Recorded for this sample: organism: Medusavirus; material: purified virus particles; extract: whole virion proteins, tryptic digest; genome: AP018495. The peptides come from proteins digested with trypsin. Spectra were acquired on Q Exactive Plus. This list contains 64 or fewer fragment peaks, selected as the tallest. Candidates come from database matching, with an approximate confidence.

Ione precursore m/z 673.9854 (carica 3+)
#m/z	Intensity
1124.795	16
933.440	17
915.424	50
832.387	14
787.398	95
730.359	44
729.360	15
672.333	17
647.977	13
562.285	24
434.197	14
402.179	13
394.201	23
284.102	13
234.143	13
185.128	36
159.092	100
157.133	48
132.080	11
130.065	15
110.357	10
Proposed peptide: TYHTTDLTWNPQGGDVSK (90%)
Chemical formula: C88H130N24O31
Precursor error: +0.5 ppm
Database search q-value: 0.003
Residues the ladder does not order: T1-H3, T4-L7, W9-N10, P11-Q12, G13-V16, S17-K18
Peak annotations:
- 234.143: y2 +SK
- 562.285: y6
- 787.398: y8 +PQ
- 394.201: y8 2+
- 402.179: b3 +TYH
- 832.387: b7
- 933.440: b8 +T
- 672.333: y7-H2O
- 915.424: b8-H2O
- 159.092: imm. W